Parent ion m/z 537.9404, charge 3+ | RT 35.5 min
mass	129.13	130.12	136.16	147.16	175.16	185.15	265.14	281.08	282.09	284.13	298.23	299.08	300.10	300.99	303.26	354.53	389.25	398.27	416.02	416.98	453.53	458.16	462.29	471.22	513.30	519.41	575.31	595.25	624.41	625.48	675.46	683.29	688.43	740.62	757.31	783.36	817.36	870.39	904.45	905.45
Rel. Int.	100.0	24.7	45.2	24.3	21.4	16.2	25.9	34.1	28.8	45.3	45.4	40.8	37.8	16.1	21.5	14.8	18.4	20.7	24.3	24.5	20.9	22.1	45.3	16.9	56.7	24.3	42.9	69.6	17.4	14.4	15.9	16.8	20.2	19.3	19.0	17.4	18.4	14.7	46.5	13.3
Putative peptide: ARDDHISELLSEAR
Assignment confidence: 99%
Other possibilities: none close
Mods: none | Formula: C66H110N22O25 | Calculated monoisotopic mass: 1610.8012 Da | Error: -1.2 ppm | Share of listed intensity explained: 35% | Bond coverage: 8 of 13 | Source protein: V-type proton ATPase subunit E 1 (atp6v1e1.S, A0A1L8GQM2) | Position in protein: 86-99 | Residues whose order the peaks leave open: A1-D4, S11-A13
Fragment assignments: 175.16 y1, 298.23 b5^2, 389.25 b7-18^2, 398.27 b7^2, 458.16 b4, 462.29 y4, 519.41 b9^2, 575.31 y5, 595.25 b5, 688.43 y6, 817.36 y7, 904.45 y8, 905.45 y8 isotope

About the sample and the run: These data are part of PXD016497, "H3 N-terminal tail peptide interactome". Species: Xenopus laevis. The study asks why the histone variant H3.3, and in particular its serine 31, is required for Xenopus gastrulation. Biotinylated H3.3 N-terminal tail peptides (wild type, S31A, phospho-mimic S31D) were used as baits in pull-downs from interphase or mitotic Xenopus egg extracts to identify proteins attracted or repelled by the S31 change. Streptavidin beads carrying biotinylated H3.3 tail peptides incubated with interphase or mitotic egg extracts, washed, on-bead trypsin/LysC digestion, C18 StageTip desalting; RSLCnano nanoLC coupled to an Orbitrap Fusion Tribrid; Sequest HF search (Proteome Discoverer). Sample conditions: material: egg extract; extract: biotinylated H3.3 N-terminal tail peptide pull-down, streptavidin beads. Proteolysis: trypsin. The peptide ions were fragmented by HCD. Fragment masses are of low resolution, good to about 0.5 m/z.